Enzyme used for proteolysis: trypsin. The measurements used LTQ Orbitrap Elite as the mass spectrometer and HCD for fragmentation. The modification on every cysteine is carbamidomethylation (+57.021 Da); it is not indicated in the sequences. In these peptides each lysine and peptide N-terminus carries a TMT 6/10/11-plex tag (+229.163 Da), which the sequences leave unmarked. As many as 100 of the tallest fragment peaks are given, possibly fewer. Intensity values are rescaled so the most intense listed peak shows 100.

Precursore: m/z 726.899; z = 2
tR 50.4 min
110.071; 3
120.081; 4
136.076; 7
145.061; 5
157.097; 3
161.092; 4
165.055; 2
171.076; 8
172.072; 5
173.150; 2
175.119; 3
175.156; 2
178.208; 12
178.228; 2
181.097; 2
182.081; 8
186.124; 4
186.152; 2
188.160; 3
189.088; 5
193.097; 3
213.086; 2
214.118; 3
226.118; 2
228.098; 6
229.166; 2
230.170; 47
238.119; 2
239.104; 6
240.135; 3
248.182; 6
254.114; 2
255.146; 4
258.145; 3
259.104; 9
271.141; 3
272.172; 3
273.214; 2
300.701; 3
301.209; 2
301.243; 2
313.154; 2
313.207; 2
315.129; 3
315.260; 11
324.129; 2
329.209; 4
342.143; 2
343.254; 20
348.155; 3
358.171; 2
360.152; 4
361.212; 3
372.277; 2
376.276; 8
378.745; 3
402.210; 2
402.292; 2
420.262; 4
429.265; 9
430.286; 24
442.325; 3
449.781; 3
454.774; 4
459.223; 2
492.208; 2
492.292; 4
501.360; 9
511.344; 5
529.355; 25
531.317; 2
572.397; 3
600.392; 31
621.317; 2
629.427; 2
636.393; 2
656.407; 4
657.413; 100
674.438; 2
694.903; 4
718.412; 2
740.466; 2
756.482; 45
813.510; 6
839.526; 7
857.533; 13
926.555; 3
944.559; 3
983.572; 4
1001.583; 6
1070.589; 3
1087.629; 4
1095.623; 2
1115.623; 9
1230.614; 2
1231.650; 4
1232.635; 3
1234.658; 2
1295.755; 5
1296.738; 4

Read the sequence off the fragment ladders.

Taking the precursor at m/z 726.899 with its charge of 2+, we get a neutral mass of 1451.783 Da.

b ions in order from the N-terminus, measured from a proton (1.007):
b1 343.254: +342.247 = L/I with the terminal +229.16
b2 430.286: +87.032 = S
b3 529.355: +99.069 = V
b4 600.392: +71.037 = A
b5 657.413: +57.021 = G
b6 756.482: +99.069 = V
b7 857.533: +101.051 = T
b8 944.559: +87.026 = S
b9 1001.583: +57.024 = G
b10 1115.623: +114.040 = N
Subtracting water and the last b ion from MH+: 319.16 = a gap that may be R + Y (this step gives no order)

Partial sequence: LSVAGVTSGN[gap 319.16]. I and L are not distinguished.

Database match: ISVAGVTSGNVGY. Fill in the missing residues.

VGY weighs 319.153, for the gap of 319.16.
Calculated mass 1451.782 Da; observed 1451.783 Da.

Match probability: 99%
Ions assigned: 136.076 (immonium Y), 145.061 (int(SG)), 157.097 (int(GV)), 161.092 (int(TS-CO)), 171.076 (int(TS-H2O)), 172.072 (int(GN)), 182.081 (y1), 186.124 (int(NV-CO)), 189.088 (int(TS)), 214.118 (int(NV)), 230.170 (tag ion), 239.104 (y2), 240.135 (int(SVA-H2O)), 258.145 (int(SVA)), 259.104 (int(SGN)), 271.141 (int(GNV)), 315.260 (a1), 343.254 (b1), 358.171 (int(SGNV)), 360.152 (int(TSGN)), 402.292 (a2), 430.286 (b2), 492.208 (y5-NH3), 501.360 (a3), 511.344 (b3-H2O), 529.355 (b3), 572.397 (a4), 600.392 (b4), 657.413 (b5), 756.482 (b6), 839.526 (b7-H2O), 857.533 (b7), 926.555 (b8-H2O), 944.559 (b8), 983.572 (b9-H2O), 1001.583 (b9), 1087.629 (a10), 1115.623 (b10)